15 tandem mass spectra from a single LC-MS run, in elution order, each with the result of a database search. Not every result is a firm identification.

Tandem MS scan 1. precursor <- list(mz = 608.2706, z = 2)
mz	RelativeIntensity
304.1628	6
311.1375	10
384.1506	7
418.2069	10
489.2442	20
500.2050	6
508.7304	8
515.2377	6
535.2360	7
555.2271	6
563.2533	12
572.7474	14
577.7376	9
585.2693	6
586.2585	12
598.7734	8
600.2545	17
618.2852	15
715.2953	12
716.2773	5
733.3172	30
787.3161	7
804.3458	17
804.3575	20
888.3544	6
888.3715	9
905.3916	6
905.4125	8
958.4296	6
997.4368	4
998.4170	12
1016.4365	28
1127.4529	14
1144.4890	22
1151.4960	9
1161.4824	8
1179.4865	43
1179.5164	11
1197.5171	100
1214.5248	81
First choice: AQQ[Ammonia-loss]TADEANER (confidence 0.70); else none of these (confidence 0.30)
Peaks accounted for:
  304.1628 y2
  418.2069 y3
  489.2442 y4
  618.2852 y5
  733.3172 y6
  804.3458 y7
  905.3916 y8
  1016.4365 y9
  1144.4890 y10
  572.7474 y10++
  311.1375 b3
  715.2953 y6-H2O
  716.2773 y6-NH3
  787.3161 y7-NH3
  888.3715 y8-NH3
  998.4170 y9-H2O
  500.2050 y9-NH3++
  1127.4529 y10-NH3

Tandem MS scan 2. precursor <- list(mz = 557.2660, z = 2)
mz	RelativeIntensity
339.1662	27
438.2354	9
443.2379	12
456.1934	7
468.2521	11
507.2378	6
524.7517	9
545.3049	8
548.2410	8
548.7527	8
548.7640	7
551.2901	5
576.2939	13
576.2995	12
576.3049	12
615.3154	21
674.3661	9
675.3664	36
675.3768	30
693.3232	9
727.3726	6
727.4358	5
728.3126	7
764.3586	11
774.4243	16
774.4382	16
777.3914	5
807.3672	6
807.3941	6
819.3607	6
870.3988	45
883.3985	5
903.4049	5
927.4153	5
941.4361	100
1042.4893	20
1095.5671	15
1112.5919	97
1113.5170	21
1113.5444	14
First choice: ATAN[Ammonia-loss]GTFTYGK (confidence 0.70); else none of these (confidence 0.30)
Peaks accounted for:
  468.2521 y4
  615.3154 y5
  870.3988 y8
  941.4361 y9
  1042.4893 y10
  548.7527 prec-NH3++
  1113.5170 prec

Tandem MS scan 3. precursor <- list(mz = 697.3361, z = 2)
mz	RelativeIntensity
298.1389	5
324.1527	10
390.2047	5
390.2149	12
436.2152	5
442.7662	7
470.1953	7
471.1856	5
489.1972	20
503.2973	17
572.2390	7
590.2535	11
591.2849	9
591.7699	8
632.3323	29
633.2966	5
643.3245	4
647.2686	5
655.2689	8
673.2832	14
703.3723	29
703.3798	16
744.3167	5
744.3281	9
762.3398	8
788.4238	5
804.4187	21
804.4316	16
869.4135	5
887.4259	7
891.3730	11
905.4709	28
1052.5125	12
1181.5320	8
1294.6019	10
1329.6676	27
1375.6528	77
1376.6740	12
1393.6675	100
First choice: [Formyl]-VTEMTTAELQSR (confidence 0.80); else VT[Formyl]EMTTAELQSR (confidence 0.10)
Same sequence; the site is what is uncertain.
Peaks accounted for, taking the likeliest candidate:
  390.2047 y3
  503.2973 y4
  632.3323 y5
  703.3723 y6
  804.4187 y7
  905.4709 y8
  489.1972 b4
  590.2535 b5
  762.3398 b7
  891.3730 b8
  471.1856 b4-H2O
  572.2390 b5-H2O
  673.2832 b6-H2O
  744.3281 b7-H2O
  1393.6675 prec

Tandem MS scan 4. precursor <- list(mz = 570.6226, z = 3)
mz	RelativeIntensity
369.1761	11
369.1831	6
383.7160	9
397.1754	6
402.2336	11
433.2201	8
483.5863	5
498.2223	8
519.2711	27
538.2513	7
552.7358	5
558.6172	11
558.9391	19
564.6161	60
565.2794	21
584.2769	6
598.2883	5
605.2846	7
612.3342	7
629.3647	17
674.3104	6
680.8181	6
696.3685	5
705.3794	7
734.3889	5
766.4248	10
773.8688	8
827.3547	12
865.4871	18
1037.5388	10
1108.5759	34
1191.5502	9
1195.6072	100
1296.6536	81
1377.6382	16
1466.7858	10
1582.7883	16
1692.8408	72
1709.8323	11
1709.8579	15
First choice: QN[Deamidated]GLTSAGDVHQVSPAK (confidence 0.90)
Peaks accounted for:
  402.2336 y4
  629.3647 y6
  766.4248 y7
  383.7160 y7++
  865.4871 y8
  1037.5388 y10
  519.2711 y10++
  1108.5759 y11
  1195.6072 y12
  1296.6536 y13
  705.3794 y14++
  1466.7858 y15
  605.2846 b12++
  612.3342 y6-NH3
  696.3685 y14-H2O++
  397.1754 b4-NH3
  498.2223 b5-NH3
  584.2769 b6-H2O
  827.3547 b9-H2O
  1191.5502 b12-H2O
  1377.6382 b14-H2O
  773.8688 b16-NH3++
  564.6161 prec-H2O+++
  1709.8579 prec

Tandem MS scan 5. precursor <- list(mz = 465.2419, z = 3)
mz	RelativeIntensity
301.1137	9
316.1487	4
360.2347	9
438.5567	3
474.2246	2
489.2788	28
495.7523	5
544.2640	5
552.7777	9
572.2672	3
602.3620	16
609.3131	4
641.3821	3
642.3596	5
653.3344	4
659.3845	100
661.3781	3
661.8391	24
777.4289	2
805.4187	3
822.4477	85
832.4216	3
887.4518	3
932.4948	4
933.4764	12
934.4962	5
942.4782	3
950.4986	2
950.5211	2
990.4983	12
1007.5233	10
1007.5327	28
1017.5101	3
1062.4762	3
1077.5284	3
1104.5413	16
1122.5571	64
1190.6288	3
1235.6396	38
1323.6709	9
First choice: ASLDGQYGLEK[Carbamidomethyl]R (confidence 0.75); else none of these (confidence 0.25)
Peaks accounted for:
  360.2347 y2
  489.2788 y3
  602.3620 y4
  659.3845 y5
  822.4477 y6
  950.4986 y7
  1007.5233 y8
  1122.5571 y9
  1235.6396 y10
  661.8391 y11++
  572.2672 b6
  642.3596 y5-NH3
  805.4187 y6-NH3
  932.4948 y7-H2O
  933.4764 y7-NH3
  990.4983 y8-NH3
  495.7523 y8-NH3++
  1104.5413 y9-H2O
  552.7777 y9-H2O++
  609.3131 y10-H2O++
  301.1137 int DGQ
  316.1487 int SLD

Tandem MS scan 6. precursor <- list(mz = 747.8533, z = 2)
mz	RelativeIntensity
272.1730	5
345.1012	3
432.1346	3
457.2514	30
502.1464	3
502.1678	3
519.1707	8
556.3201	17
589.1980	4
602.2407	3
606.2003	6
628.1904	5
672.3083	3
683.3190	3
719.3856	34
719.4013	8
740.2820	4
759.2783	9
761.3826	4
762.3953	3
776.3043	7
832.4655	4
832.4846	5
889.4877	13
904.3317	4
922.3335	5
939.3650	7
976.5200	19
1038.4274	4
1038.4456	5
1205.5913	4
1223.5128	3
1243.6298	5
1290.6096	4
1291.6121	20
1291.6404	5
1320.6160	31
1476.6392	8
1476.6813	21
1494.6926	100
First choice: SSDNN[Deamidated]SGIYVGQPR (confidence 0.35); else SSDN[Deamidated]NSGIYVGQPR (confidence 0.25); else SSDN[Deamidated]NSGLYVGQPR (confidence 0.25)
Peaks accounted for, taking the likeliest candidate:
  272.1730 y2
  457.2514 y4
  556.3201 y5
  719.3856 y6
  832.4655 y7
  889.4877 y8
  976.5200 y9
  1205.5913 y11
  1320.6160 y12
  519.1707 b5
  606.2003 b6
  776.3043 b8
  939.3650 b9
  1038.4456 b10
  1223.5128 b12
  502.1464 b5-NH3
  759.2783 b8-NH3
  922.3335 b9-NH3
  345.1012 int DNN[Deamidated]
  432.1346 int SDNN[Deamidated]

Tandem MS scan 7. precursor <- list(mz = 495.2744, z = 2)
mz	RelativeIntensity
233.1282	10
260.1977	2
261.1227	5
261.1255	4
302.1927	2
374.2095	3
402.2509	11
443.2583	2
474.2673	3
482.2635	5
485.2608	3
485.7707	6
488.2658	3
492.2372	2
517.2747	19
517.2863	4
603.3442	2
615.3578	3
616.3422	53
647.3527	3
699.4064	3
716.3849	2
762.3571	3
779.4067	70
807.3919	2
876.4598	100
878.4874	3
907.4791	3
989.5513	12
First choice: IPYVN[Deamidated]QVR (confidence 0.98)
Peaks accounted for:
  402.2509 y3
  517.2747 y4
  616.3422 y5
  779.4067 y6
  876.4598 y7
  374.2095 b3
  989.5513 prec
  233.1282 int PY-CO
  261.1255 int PY

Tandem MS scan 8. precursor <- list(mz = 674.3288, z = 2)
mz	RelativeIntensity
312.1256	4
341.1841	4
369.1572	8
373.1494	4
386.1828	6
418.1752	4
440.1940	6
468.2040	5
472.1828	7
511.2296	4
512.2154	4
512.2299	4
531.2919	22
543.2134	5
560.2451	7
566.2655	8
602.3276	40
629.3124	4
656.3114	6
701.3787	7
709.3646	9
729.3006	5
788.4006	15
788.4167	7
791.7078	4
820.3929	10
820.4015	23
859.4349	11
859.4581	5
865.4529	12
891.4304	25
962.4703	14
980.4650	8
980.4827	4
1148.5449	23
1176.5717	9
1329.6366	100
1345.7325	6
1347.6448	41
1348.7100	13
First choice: QAWAAW[Dioxidation]AGEIGR (confidence 0.75); else none of these (confidence 0.25)
Peaks accounted for:
  531.2919 y5
  602.3276 y6
  820.3929 y7
  891.4304 y8
  962.4703 y9
  1148.5449 y10
  386.1828 b3
  566.2655 y10-NH3++
  369.1572 b3-NH3
  440.1940 b4-NH3
  511.2296 b5-NH3
  729.3006 b6-NH3
  1347.6448 prec
  418.1752 int AW[Dioxidation]AG

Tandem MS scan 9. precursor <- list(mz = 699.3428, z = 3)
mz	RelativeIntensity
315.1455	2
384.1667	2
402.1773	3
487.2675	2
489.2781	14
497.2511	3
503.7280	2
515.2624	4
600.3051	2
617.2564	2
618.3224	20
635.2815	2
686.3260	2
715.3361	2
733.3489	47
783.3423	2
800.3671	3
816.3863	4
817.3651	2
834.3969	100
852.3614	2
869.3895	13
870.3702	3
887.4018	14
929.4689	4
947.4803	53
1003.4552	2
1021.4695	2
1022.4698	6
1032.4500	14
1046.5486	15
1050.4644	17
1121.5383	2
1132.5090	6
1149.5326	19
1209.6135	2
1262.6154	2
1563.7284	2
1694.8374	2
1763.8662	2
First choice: unidentified

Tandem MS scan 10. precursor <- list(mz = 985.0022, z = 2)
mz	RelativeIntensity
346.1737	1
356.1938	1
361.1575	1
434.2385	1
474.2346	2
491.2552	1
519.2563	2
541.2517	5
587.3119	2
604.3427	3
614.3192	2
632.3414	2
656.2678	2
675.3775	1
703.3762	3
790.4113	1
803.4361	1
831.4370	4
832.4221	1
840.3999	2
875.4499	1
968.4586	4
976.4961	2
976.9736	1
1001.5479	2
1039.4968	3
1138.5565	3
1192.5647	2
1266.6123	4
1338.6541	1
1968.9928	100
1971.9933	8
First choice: YGGLGALAGAVAGAAIDHNN[Deamidated]R (confidence 0.45); else YGGLGALAGAVAGAAIDHN[Deamidated]NR (confidence 0.40)
Same sequence; the site is what is uncertain.
Peaks accounted for, taking the likeliest candidate:
  541.2517 y4
  656.2678 y5
  840.3999 y7
  968.4586 y9
  1039.4968 y10
  1138.5565 y11
  1266.6123 y13
  519.2563 b6
  632.3414 b7
  703.3762 b8
  831.4370 b10
  1001.5479 b12
  1192.5647 y12-NH3
  614.3192 b7-H2O
  604.3427 a7
  976.4961 prec-NH3++
  1968.9928 prec

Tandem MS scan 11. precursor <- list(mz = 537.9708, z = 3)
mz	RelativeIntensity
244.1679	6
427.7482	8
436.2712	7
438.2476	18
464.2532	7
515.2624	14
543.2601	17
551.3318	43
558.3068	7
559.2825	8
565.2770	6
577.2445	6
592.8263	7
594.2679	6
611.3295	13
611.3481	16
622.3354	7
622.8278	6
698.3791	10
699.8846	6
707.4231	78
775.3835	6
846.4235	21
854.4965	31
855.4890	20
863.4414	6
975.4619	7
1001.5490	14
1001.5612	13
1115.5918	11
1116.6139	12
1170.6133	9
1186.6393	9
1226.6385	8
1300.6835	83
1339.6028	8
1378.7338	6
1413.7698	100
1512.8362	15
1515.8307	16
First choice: VVIGGANFFGVLGHPK (confidence 0.99)
Peaks accounted for:
  244.1679 y2
  438.2476 y4
  551.3318 y5
  707.4231 y7
  854.4965 y8
  427.7482 y8++
  1001.5612 y9
  558.3068 y10++
  1186.6393 y11
  622.3354 y12++
  1300.6835 y13
  1413.7698 y14
  1512.8362 y15
  611.3481 b7
  1226.6385 y12-NH3

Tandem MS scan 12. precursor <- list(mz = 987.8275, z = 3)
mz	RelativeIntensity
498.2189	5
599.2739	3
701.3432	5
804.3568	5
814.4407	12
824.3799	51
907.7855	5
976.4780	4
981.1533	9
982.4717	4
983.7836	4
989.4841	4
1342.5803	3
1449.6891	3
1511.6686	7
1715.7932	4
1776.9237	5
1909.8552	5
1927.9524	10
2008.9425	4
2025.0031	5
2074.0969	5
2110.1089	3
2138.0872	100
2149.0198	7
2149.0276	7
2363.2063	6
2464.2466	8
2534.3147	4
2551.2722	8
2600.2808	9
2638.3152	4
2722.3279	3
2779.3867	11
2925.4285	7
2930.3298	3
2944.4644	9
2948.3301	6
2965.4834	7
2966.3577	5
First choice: M[Oxidation]ITPELIPSPFAAQGDKDPIPQTSSTGF (confidence 0.80); else MITP[Oxidation]ELIPSPFAAQGDKDPIPQTSSTGF (confidence 0.10)
Same sequence; the site is what is uncertain.
Peaks accounted for, taking the likeliest candidate:
  498.2189 y5
  599.2739 y6
  824.3799 y8
  1449.6891 y14
  982.4717 y19++
  2600.2808 y25
  814.4407 b7
  1927.9524 b18
  2025.0031 b19
  2138.0872 b20
  2363.2063 b22
  2464.2466 b23
  2551.2722 b24
  2638.3152 b25
  2074.0969 b20-CH4SO
  2722.3279 b26-NH3

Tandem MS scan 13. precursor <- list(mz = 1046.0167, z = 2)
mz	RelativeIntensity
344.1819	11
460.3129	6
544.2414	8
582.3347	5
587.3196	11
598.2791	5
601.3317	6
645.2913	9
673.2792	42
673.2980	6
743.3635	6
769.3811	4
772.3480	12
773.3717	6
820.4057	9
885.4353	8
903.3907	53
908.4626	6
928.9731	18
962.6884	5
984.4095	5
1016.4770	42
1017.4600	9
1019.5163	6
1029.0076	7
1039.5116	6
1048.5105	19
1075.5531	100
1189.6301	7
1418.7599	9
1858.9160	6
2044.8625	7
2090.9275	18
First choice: D[Dehydrated]ALDFEVMIPAQVVQYDR (confidence 0.15); else DALD[Dehydrated]FEVMIPAQVVQYDR (confidence 0.15); else DALDFE[Dehydrated]VMIPAQVVQYDR (confidence 0.05); else none of these (confidence 0.65)
Same sequence; the site is what is uncertain.
Peaks accounted for, taking the likeliest candidate:
  1075.5531 y9
  1418.7599 y12
  544.2414 b5
  673.2792 b6
  772.3480 b7
  903.3907 b8
  1016.4770 b9
  645.2913 a6

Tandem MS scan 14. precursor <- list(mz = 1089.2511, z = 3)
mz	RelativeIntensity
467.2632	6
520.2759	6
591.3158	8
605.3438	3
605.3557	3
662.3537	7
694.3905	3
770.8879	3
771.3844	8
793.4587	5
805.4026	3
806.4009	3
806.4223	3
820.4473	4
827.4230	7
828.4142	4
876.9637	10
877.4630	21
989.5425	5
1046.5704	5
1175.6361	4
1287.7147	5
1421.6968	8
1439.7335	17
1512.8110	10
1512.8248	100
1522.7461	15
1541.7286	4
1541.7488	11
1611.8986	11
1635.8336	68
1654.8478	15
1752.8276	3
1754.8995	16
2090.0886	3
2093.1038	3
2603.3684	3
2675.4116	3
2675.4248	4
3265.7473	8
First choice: VTYGVAAGSANAYTLTLVPQLQGGLVDGM[Oxidation]ILR isolated at M+1 (confidence 0.85); else none of these (confidence 0.15)
Peaks accounted for:
  605.3438 y5
  989.5425 y9
  1046.5704 y10
  1287.7147 y12
  1512.8248 y14
  1611.8986 y15
  2603.3684 y25
  520.2759 b5
  591.3158 b6
  662.3537 b7
  806.4009 b9
  1439.7335 b15
  1421.6968 b15-H2O
  1522.7461 b16-H2O
  1635.8336 b17-H2O
  467.2632 int PQLQ

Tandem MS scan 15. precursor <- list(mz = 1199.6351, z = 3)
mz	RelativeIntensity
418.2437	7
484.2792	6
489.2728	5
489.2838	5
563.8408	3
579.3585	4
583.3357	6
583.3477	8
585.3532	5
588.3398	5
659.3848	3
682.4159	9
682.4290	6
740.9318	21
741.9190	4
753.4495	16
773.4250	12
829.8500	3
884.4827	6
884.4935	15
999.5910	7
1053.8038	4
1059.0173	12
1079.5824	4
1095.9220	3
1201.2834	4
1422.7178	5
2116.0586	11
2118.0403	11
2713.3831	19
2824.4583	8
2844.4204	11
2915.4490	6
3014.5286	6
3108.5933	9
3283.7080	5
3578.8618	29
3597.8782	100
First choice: DVVGLVVAMPDGSKITC[Carbamidomethyl]TN[Deamidated]GTPIDGVLINAVASVGR (confidence 0.80); else none of these (confidence 0.20)
Peaks accounted for:
  418.2437 y4
  489.2728 y5
  588.3398 y6
  659.3848 y7
  773.4250 y8
  999.5910 y10
  740.9318 y15++
  2116.0586 y21
  2713.3831 y27
  2844.4204 y28
  1422.7178 y28++
  2915.4490 y29
  3014.5286 y30
  3283.7080 y33
  484.2792 b5
  583.3477 b6
  682.4159 b7
  753.4495 b8
  884.4935 b9
  1059.0173 b21++
  2824.4583 b28
  3108.5933 b31

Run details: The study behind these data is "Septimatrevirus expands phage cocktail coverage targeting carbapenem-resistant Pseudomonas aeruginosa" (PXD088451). Digestion: trypsin. The measurements were made on timsTOF HT.